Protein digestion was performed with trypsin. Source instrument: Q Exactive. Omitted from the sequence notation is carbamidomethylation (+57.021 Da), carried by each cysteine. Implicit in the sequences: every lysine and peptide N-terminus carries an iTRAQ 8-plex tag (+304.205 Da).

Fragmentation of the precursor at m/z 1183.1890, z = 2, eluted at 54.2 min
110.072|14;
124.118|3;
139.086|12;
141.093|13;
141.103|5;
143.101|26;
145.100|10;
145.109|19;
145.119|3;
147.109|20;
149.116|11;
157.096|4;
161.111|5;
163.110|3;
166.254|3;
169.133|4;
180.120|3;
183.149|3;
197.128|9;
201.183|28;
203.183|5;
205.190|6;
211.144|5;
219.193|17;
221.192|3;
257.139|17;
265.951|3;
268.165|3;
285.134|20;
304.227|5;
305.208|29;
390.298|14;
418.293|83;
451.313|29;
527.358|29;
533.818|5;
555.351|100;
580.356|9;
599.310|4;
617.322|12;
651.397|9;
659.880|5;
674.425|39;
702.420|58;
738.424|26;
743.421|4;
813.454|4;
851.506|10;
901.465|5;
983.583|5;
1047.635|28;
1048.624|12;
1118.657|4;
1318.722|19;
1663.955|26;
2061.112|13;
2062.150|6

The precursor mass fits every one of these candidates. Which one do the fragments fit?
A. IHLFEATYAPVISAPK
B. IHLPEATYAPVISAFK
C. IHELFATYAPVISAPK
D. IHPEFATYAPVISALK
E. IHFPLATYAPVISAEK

Chosen: E (IHFPLATYAPVISAEK).

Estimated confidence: 99%
Annotated peaks:
* 110.072 = imm H
* 169.133 = PV-CO internal
* 183.149 = PL-CO internal
* 197.128 = PV internal
* 211.144 = PL internal
* 257.139 = HF-CO internal
* 268.165 = APV internal
* 285.134 = HF internal
* 305.208 = tag ion
* 390.298 = a1
* 418.293 = b1
* 451.313 = y1
* 527.358 = a2
* 555.351 = b2
* 580.356 = y2
* 617.322 = PLATYA internal
* 651.397 = y3
* 659.880 = b9++
* 674.425 = a3
* 702.420 = b3
* 738.424 = y4
* 851.506 = y5
* 983.583 = b6
* 1047.635 = y7
* 1118.657 = y8
* 1318.722 = b9
* 1663.955 = y13